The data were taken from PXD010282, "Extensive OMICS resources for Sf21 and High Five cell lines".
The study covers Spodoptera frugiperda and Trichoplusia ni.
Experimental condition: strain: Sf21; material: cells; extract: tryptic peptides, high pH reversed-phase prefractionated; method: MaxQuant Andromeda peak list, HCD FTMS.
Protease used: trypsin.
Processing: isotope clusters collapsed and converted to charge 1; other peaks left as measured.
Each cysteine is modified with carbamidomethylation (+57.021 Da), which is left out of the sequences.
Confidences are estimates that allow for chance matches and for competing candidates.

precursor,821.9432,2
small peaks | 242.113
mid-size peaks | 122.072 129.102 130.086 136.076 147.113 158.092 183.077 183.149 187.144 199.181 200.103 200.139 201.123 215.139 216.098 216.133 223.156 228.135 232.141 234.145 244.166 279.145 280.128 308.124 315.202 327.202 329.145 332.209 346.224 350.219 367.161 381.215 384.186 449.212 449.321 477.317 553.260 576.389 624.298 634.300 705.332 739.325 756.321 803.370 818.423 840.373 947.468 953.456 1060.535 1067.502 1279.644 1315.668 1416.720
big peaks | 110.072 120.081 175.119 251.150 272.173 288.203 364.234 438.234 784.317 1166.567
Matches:
1. LLHLVNLTDADGFSK - 0.99
Formula: C74H119N19O23
Calculated monoisotopic mass: 1641.8726 Da
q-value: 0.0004
Neutral mass: 1641.872 Da
Order not fixed by the main ion series: none
Peak labels:
- 110.072: imm H
- 120.081: imm F
- 129.102: y1-H2O
- 130.086: y1-NH3
- 147.113: y1
- 187.144: LT-CO internal
- 199.181: a2
- 200.139: NL-CO internal
- 215.139: LT internal
- 216.133: y2-H2O
- 223.156: LH-CO internal
- 228.135: NL internal
- 234.145: y2
- 251.150: LH internal
- 327.202: LVN internal
- 346.224: b3-H2O
- 350.219: HLV internal
- 364.234: b3
- 381.215: y3
- 438.234: y4
- 449.321: a4
- 477.317: b4
- 553.260: y5
- 576.389: b5
- 624.298: y6
- 739.325: y7
- 840.373: y8
- 953.456: y9
- 1067.502: y10
- 1166.567: y11
- 1279.644: y12
- 1416.720: y13